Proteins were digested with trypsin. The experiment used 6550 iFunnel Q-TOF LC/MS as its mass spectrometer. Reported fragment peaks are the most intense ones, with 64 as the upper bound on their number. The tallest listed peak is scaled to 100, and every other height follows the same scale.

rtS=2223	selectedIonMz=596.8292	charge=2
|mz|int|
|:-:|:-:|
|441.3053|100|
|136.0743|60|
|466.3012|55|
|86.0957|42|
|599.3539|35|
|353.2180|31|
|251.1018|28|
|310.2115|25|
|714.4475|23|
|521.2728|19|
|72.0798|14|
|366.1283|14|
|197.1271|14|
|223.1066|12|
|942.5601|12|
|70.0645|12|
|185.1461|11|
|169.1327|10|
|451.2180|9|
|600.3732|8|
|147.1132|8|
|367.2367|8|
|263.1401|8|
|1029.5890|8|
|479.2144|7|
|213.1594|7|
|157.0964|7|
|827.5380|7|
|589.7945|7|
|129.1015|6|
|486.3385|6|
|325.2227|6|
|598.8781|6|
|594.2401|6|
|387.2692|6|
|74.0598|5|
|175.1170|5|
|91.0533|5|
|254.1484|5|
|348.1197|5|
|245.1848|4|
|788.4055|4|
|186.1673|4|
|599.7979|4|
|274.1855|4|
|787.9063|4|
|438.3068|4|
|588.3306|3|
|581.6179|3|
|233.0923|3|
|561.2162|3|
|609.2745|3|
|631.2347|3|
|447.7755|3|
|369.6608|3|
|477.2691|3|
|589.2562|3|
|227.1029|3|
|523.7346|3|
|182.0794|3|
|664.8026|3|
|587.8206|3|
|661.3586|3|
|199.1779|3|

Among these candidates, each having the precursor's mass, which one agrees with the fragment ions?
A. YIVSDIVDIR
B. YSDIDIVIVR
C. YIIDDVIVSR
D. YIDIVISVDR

B
Matching b and y ions: 2 for A, 12 for B, 2 for C and 2 for D.

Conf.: 0.99
Ion assignments:
mz,ion
72.08,V immonium
86.10,L/I immonium
136.07,Y immonium
175.12,y1
223.11,a2
233.09,b2-H2O
251.10,b2
274.19,y2
348.12,b3-H2O
366.13,b3
387.27,y3
451.22,a4
479.21,b4
486.34,y4
587.82,prec-H2O++
594.24,b5
714.45,y6
827.54,y7
942.56,y8
1029.59,y9